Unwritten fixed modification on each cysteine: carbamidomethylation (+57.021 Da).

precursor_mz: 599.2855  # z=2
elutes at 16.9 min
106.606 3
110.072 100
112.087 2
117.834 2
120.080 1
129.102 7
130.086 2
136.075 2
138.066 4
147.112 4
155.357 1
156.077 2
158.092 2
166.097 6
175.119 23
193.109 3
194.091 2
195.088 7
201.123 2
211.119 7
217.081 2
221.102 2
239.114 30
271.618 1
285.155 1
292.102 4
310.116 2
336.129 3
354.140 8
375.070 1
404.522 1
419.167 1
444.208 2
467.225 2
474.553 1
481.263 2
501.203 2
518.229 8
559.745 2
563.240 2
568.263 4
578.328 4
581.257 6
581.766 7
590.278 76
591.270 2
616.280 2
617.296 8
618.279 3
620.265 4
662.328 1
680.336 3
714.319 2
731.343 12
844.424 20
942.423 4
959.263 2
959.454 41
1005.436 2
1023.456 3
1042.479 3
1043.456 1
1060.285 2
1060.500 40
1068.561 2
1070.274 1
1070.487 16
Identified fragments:
110.072	imm(H)
112.087	imm(R-17)
158.092	y1-17
175.119	y1
211.119	a2
217.081	TD internal
221.102	b2-18
239.114	b2
336.129	b3-18
354.140	b3
444.208	TDLN internal
467.225	b4
501.203	y4-17
518.229	y4
590.278	precursor-18^2
617.296	y5
662.328	b6-18
680.336	b6
714.319	y6-17
731.343	y6
844.424	y7
942.423	y8-17
959.454	y8
1005.436	b9-18
1023.456	b9
1060.500	y9
Ranking: {"HTDLNVNNDR": 0.99}
Modifications: none | Monoisotopic mass: 1196.5534 Da | Error: +2.5 ppm | Share of listed intensity explained: 76% | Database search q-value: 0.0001 | From protein: RRM domain-containing protein (Mp_7g10030, A0AAF6BXY9) | Taxon: Marchantia polymorpha | Residues the ladder does not order: N7-D9

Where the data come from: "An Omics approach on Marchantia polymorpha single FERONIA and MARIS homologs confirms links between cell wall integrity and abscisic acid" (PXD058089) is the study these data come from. Material from Marchantia polymorpha was analysed. Sample details: run type: fraction series; material: thallus with rhizoids; pooled conditions: Tak-1, Tak-2, Mpfer-1, Mpmri-1; extract: strong cation exchange fractionation; fraction: SCX fraction 7. Proteins were cut into peptides with trypsin. Spectra were acquired by HCD fragmentation; the instrument was Q Exactive Plus.